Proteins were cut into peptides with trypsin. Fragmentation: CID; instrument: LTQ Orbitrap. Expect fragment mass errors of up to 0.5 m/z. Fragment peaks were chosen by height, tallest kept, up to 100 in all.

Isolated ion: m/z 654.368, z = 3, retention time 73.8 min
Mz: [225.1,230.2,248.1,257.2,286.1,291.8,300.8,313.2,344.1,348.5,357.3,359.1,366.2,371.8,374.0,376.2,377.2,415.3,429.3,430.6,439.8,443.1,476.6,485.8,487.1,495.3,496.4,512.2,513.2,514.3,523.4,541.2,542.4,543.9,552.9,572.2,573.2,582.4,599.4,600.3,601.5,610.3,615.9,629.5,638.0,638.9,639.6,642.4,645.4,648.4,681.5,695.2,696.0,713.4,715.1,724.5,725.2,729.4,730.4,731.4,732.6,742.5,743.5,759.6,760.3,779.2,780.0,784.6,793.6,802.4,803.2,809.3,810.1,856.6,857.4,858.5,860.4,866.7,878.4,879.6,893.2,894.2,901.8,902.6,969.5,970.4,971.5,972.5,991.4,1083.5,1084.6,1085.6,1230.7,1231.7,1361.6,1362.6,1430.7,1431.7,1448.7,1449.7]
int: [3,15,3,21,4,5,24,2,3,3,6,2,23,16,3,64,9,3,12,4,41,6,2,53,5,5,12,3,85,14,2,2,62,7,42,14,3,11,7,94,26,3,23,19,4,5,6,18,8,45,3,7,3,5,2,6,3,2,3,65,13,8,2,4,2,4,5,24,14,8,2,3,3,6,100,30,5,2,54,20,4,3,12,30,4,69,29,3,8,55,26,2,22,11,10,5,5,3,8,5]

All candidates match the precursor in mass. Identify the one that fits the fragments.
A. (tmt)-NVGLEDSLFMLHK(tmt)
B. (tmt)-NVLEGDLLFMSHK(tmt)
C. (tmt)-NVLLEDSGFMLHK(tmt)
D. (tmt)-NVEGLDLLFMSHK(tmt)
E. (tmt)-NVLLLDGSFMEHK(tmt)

D
Ion matches (b and y): 14 for A, 26 for B, 10 for C, 28 for D and 10 for E.

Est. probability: 99%
Peak assignments: y2^2 = 257.2, y3^2 = 300.8, b1 = 344.1, y4^2 = 366.2, b5^2 = 371.8, y1 = 376.2, y1 iso1 = 377.2, a2 = 415.3, b6^2 = 429.3, y5^2 = 439.8, b2 = 443.1, b7^2 = 485.8, y2-H2O = 495.3, y6^2 = 496.4, y2 = 513.2, y2 iso1 = 514.3, b8^2 = 542.4, y7^2 = 552.9, b3 = 572.2, b3 iso1 = 573.2, y3-H2O = 582.4, y3 = 600.3, y3 iso1 = 601.5, y8^2 = 610.3, b9^2 = 615.9, prec-H2O^3 = 648.4, b10^2 = 681.5, y4-H2O = 713.4, y4 = 731.4, y4 iso1 = 732.6, b5 = 742.5, b5 iso1 = 743.5, b12-H2O^2 = 784.6, b12^2 = 793.6, y12^2 = 809.3, b6 = 857.4, b6 iso1 = 858.5, y5 = 878.4, y5 iso1 = 879.6, b7 = 970.4, b7 iso1 = 971.5, y6 = 991.4, b8 = 1083.5, b8 iso1 = 1084.6, b9 = 1230.7, b9 iso1 = 1231.7, b10 = 1361.6, b10 iso1 = 1362.6, b11-H2O = 1430.7, b11 = 1448.7, b11 iso1 = 1449.7